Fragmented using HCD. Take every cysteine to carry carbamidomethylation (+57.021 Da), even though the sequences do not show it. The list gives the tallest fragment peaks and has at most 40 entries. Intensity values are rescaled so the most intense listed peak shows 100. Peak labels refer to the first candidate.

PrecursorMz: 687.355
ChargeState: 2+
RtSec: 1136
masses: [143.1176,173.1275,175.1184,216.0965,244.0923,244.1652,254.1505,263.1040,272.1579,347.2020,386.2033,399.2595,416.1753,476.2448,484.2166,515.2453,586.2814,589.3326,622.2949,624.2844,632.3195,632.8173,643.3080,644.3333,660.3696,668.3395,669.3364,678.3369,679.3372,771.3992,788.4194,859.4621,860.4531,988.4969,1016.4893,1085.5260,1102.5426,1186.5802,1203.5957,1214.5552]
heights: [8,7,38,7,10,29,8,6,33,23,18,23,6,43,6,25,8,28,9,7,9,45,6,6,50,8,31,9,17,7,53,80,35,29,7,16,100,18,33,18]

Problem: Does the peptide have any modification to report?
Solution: Yes, record acetylation on the N-terminus.

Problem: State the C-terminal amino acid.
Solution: Arginine, R.

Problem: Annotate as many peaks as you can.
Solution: 175.12 -> y(1) +R | 347.20 -> y(3) +TA | 476.24 -> y(4) +E | 589.33 -> y(5) +I | 660.37 -> y(6) +A | 788.42 -> y(7) +Q | 859.46 -> y(8) +A | 988.50 -> y(9) +E | 1102.54 -> y(10) +N | 1203.60 -> y(11) +T | 272.16 -> b(2) +(+42.01)-KT | 386.20 -> b(3) +N | 515.25 -> b(4) +E | 586.28 -> b(5) +A | 771.40 -> y(7)-NH3 | 1085.53 -> y(10)-NH3 | 1186.58 -> y(11)-NH3 | 254.15 -> b(2)-H2O | 143.12 -> a(1) | 244.17 -> a(2) | 678.34 -> precursor-H2O(2+) | 216.10 -> internal TN | 244.09 -> internal NE | 416.18 -> internal TNEA

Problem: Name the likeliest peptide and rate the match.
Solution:
1. (+42.01)-KTNEAQAIETAR | confident, 99%

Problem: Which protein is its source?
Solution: Ubiquitin-conjugating enzyme E2 N (UBE2N, P61088), residues 130 to 141; the same sequence is also encoded elsewhere (other genes: 1).

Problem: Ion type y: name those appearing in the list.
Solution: y1, y3, y4, y5, y6, y7, y8, y9, y10 and y11.